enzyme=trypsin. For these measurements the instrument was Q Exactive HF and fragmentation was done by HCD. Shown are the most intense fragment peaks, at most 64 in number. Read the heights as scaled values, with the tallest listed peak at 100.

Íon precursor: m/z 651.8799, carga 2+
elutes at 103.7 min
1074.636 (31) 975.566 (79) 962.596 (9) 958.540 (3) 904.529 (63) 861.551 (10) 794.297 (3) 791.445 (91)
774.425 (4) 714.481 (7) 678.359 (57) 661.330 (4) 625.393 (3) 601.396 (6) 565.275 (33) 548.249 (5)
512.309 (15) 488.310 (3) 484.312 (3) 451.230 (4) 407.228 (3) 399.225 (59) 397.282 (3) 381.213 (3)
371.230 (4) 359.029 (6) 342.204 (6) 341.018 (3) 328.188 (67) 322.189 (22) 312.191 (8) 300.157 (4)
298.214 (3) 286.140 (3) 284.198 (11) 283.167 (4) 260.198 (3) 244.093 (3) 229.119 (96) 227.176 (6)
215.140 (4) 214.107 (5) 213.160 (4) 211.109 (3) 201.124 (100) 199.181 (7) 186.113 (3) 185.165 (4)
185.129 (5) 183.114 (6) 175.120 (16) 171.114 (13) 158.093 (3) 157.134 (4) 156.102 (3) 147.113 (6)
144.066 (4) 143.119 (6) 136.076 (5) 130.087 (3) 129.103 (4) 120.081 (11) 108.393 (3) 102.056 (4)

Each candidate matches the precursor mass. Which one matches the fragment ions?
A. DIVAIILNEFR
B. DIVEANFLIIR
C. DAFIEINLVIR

Option A.

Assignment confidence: confident, 99%
Fragment annotation:
immonium E 102.056
immonium F 120.081
int VA-CO 143.119
int AI-CO 157.134
y1-NH3 158.093
int VA 171.114
y1 175.120
int AI 185.129
int IV-CO 185.165
int II-CO 199.181
a2 201.124
b2-H2O 211.109
int IV 213.160
int II 227.176
b2 229.119
int NE 244.093
int IVA 284.198
int AII 298.214
y2 322.189
b3 328.188
a4 371.230
b4-H2O 381.213
int IVAI 397.282
b4 399.225
y3 451.230
a5 484.312
b5 512.309
y4-NH3 548.249
y4 565.275
b6 625.393
y5-NH3 661.330
y5 678.359
y6 791.445
y7 904.529
y8-NH3 958.540
y8 975.566
y9 1074.636